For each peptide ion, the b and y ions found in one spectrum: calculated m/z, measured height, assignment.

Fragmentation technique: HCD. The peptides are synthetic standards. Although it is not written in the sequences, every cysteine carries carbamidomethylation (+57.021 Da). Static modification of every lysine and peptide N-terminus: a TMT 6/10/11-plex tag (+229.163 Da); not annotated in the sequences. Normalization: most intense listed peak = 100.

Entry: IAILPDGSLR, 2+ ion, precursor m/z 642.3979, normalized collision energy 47
941.541|8 <y9>
909.561|1 <b7>
870.504|3 <y8>
852.539|3 <b6>
757.420|5 <y7>
644.336|12 <y6>
640.460|28 <b4>
547.283|3 <y5>
527.375|63 <b3>
432.257|100 <y4>
414.291|94 <b2>
379.214|1 <y7^2>
375.235|3 <y3>
343.254|54 <b1>
288.203|6 <y2>
175.119|76 <y1>

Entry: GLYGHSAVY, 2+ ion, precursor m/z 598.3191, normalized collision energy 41
844.451|1 <b6>
757.419|3 <b5>
620.361|100 <b4>
563.339|23 <b3>
458.248|3 <b7^2>
422.729|16 <b6^2>
400.276|14 <b2>
379.213|21 <b5^2>
287.192|5 <b1>
182.081|2 <y1>

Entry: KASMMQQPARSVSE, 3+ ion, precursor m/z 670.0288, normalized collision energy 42
1421.651|6 <y13>
1350.614|5 <y12>
1135.637|7 <b6>
1132.542|10 <y10>
1007.578|11 <b5>
1001.501|11 <y9>
876.538|13 <b4>
873.442|13 <y8>
837.963|2 <b11^2>
794.447|3 <b10^2>
745.497|9 <b3>
745.384|71 <y7>
716.396|7 <b9^2>
711.329|2 <y13^2>
658.465|7 <b2>
648.331|8 <y6>
632.351|50 <b7^2>
587.428|14 <b1>
568.322|66 <b6^2>
504.293|57 <b5^2>
438.772|79 <b4^2>
373.252|100 <b3^2>
329.736|22 <b2^2>
294.218|20 <b1^2>
235.092|28 <y2>
148.060|19 <y1>